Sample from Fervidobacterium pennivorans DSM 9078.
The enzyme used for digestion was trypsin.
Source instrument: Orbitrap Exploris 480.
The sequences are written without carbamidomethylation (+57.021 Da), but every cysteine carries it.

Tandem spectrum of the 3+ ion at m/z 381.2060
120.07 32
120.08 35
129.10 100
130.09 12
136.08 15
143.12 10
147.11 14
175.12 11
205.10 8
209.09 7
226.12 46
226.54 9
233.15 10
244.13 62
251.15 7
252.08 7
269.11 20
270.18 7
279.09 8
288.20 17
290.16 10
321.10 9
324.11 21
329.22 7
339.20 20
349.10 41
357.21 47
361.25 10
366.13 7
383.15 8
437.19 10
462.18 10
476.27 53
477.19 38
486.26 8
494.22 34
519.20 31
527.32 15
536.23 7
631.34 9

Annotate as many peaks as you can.
y1 = 120.07, y2 = 233.15, y3 = 361.25, b3-NH3 = 366.13, b3 = 383.15, y4 = 476.27, b5-NH3 = 536.23

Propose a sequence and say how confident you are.
NMHIGIDKIT, probability 99%

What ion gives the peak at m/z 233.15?
m/z 233.15 is assigned as y2, that is, the last 2 residues (IT), charge 1+.